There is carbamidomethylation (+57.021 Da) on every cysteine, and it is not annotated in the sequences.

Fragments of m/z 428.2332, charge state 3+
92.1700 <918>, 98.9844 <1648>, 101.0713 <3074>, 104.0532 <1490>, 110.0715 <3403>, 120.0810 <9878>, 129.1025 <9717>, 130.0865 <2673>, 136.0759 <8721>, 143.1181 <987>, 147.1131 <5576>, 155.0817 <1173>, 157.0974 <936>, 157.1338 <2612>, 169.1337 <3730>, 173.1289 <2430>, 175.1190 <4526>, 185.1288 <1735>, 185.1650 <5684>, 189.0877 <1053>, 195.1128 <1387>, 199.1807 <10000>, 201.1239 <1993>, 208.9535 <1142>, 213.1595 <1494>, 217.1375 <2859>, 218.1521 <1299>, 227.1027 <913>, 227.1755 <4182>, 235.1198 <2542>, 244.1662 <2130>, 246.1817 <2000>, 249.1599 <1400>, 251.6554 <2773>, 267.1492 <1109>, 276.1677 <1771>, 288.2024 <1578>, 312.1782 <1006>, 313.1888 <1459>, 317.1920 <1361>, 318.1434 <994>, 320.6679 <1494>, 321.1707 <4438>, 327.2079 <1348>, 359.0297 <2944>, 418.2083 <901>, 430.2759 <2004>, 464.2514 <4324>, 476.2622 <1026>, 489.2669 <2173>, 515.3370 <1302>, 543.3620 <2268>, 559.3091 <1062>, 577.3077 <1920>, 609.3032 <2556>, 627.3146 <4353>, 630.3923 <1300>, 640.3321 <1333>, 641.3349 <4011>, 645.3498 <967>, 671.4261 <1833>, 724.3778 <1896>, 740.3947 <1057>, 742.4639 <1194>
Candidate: GVPHLYPEGVSK (tentative)
Neutral mass: 1281.678 Da
Fragment assignments: {"110.0715": "H immonium", "129.1025": "a2", "130.0865": "y1-NH3", "136.0759": "Y immonium", "147.1131": "y1", "157.0974": "b2"}

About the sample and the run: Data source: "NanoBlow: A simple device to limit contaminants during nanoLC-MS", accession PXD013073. In terms of species, the sample is from Mus musculus. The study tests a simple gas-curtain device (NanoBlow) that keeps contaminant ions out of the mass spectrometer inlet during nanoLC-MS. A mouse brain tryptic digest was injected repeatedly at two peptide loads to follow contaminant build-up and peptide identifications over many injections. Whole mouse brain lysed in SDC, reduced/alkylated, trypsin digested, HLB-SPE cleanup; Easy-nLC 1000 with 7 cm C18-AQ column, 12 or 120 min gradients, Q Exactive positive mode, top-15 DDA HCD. Sample conditions: material: brain tryptic digest; dose: 100 ng peptide injected. Digestion of the proteins employed trypsin. Fragment spectra were generated by HCD and measured on Q Exactive.